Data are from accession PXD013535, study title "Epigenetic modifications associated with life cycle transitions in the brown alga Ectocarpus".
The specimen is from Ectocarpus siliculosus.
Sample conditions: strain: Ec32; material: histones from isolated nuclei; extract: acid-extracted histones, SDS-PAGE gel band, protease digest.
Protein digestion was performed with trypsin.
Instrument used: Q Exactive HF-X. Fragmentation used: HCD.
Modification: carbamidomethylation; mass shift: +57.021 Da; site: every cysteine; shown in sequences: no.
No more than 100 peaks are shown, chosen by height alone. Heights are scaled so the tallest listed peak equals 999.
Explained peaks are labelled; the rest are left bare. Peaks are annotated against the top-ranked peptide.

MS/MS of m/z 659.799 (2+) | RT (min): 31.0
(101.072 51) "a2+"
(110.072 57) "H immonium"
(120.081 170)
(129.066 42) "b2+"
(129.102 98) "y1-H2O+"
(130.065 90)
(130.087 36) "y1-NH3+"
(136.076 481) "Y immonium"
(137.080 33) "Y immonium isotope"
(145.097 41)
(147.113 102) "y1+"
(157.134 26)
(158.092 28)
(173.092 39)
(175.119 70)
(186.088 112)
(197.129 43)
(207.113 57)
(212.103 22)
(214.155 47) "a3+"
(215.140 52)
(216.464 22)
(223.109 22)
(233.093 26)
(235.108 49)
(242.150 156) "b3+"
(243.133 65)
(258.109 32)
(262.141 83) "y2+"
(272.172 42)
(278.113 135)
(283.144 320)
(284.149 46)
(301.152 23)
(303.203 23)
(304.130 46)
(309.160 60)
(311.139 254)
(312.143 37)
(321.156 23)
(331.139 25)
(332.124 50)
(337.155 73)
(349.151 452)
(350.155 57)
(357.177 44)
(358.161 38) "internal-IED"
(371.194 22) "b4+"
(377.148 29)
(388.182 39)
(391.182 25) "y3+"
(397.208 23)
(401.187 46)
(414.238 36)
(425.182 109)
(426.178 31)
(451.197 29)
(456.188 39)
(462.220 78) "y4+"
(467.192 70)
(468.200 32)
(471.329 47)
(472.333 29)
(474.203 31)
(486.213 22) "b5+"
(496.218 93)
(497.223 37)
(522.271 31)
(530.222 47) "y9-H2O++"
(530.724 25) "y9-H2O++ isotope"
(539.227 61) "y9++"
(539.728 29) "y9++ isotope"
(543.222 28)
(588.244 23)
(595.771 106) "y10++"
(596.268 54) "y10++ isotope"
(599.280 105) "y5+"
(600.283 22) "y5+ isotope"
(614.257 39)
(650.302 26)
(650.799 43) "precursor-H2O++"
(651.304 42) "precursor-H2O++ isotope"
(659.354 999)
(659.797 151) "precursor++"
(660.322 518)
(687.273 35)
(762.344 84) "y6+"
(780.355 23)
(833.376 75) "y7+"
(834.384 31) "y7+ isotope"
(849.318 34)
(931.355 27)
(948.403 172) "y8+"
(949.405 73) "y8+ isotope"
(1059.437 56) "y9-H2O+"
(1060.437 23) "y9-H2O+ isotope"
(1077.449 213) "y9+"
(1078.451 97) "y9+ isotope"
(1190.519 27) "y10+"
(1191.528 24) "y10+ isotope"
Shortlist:
- GAIEDAYHAEDK, probability 0.99
Modifications: none
Intensity explained: 36%
Bonds covered: 10 of 11
Protein: Pyrophosphate-dependent phosphofructose kinase (Esi_0216_0030, D7FRM0)
Precursor neutral mass: 1317.583 Da
Residues the ladder does not order: G1-A2